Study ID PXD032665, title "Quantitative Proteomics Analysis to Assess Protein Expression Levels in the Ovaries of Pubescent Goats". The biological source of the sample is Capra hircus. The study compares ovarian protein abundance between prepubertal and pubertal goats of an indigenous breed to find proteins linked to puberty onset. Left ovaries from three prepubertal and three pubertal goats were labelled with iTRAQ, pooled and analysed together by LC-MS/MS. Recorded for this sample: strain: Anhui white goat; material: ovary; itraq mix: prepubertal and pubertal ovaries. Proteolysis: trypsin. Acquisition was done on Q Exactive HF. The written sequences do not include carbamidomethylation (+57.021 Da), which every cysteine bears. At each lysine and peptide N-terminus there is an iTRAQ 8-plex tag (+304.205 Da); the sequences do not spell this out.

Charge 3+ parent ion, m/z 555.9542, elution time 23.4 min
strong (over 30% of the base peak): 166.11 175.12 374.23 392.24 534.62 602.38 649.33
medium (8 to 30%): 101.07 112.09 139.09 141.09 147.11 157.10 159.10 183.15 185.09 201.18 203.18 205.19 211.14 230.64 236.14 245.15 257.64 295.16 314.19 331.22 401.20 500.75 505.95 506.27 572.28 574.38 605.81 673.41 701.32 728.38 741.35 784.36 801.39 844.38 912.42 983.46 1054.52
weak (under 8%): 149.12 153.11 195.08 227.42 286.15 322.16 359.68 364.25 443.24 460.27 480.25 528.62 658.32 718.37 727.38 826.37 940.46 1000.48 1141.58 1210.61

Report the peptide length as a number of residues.
Its length is 11 residues.

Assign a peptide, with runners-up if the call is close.
* SPLAQM[Oxidation]EEERR (confident, 99%)

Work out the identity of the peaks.
ion	m/z
y1 +R	175.12
y2 +R	331.22
y2^2	166.11
y3 +E	460.27
y3^2	230.64
y4^2 +E	295.16
y5^2 +E	359.68
b1 +S	392.24
b3 +PL	602.38
b4 +A	673.41
y2-17	314.19
y3-17	443.24
y4-17	572.28
y4-18^2	286.15
y5-17	701.32
y6-64	801.39
y8-64	1000.48
a1	364.25
a3	574.38
prec-64^3	534.62
imm Q	101.07
imm R-17	112.09

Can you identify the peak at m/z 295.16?
m/z 295.16, ion y4^2, the last 4 residues (EERR), charge 2+.

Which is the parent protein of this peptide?
Septin-7 (A0A8C2NB80), residues 333 to 343; the same sequence is also encoded elsewhere (other genes: 3).

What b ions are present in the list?
b1, b3 and b4.